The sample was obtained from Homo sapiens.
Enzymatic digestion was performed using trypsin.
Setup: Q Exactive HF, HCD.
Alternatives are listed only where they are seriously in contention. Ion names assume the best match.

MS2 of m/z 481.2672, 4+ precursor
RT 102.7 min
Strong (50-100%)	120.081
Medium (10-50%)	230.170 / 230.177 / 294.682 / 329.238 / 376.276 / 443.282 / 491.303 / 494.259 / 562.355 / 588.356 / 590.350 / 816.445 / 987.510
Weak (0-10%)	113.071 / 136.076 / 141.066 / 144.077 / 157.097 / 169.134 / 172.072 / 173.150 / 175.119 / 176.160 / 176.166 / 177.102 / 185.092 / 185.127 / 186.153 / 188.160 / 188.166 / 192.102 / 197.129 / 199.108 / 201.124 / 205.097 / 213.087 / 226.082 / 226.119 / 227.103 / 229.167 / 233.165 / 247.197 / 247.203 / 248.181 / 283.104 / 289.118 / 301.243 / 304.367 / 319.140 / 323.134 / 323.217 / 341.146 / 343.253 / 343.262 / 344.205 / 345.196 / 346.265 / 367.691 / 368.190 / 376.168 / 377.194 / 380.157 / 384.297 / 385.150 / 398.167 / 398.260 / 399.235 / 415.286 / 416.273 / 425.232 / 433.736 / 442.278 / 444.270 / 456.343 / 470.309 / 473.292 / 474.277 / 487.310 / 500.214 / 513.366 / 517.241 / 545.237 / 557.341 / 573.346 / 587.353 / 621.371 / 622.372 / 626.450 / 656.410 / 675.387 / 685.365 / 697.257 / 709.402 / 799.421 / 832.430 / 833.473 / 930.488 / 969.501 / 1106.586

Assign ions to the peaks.
376.276 is y1 +K[+229.1629]; 491.303 is y2 +D; 588.356 is y3 +P; 294.682 is y3^2; 675.387 is y4 +S; 329.238 is b1 +[+229.1629]-V; 443.282 is b2 +N; 590.350 is b3 +F; 816.445 is b5 +PE; 930.488 is b6 +N; 987.510 is b7 +G; 473.292 is y2-H2O; 474.277 is y2-NH3; 799.421 is b5-NH3; 969.501 is b7-H2O; 301.243 is a1; 415.286 is a2; 562.355 is a3; 144.077 is int NG-CO; 157.097 is int SP-CO; 172.072 is int NG; 177.102 is int GF-CO; 185.092 is int SP; 199.108 is int PE-CO; 201.124 is int LS; 205.097 is int GF; 213.087 is int PD; 227.103 is int PE; 319.140 is int NGF; 323.134 is int PEN-H2O; 341.146 is int PEN; 398.167 is int PENG; 545.237 is int PENGF; 120.081 is imm. F; 230.170 is intact tag

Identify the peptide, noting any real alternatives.
[+229.1629]-VNFPENGFLSPDK[+229.1629]
P(correct): 99%
Other possibilities: nothing close

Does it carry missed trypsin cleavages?
Count: 0.

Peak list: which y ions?
y1, y2, y3 and y4.

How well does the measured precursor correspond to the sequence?
Expected m/z 481.2661; deviation +2.4 ppm.

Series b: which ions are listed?
b1, b2, b3, b5, b6 and b7.